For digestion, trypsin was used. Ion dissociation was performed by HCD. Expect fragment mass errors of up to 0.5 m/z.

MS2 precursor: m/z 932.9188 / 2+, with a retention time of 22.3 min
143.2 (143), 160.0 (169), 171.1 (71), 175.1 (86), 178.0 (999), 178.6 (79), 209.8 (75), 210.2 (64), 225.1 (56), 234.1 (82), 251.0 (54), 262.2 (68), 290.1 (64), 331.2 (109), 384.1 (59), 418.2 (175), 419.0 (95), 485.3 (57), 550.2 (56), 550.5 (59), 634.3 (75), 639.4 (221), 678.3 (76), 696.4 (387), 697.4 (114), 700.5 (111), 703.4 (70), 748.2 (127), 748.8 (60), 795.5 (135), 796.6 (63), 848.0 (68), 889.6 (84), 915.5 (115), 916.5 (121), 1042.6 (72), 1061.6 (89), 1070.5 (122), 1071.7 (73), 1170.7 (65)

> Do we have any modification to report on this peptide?
Yes, carbamidomethylation on C3.

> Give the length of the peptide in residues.
Peptide length = 18 residues.

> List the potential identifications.
#1 AVC[+57.0215]EESQEHVGPGGGHSK (confidence 0.99)

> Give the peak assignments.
[(696.4, "y8"), (639.4, "y7"), (143.2, "a2"), (795.5, "y9"), (1070.5, "b9"), (916.5, "b8-NH3"), (915.5, "b8-H2O or y10-NH3"), (697.4, "y8 isotope"), (331.2, "b3"), (1061.6, "y11"), (234.1, "y2"), (678.3, "y8-H2O"), (1071.7, "b9 isotope"), (171.1, "b2"), (703.4, "y14 2+"), (848.0, "y16 2+"), (796.6, "y9 isotope"), (485.3, "y5")]

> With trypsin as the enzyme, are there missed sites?
No, none.

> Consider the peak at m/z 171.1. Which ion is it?
That peak, m/z 171.1, is b2: the first 2 residues (AV), charge 1+.

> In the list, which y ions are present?
y2, y5, y7, y8, y9, y11, y14 and y16.

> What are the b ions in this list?
b2, b3 and b9.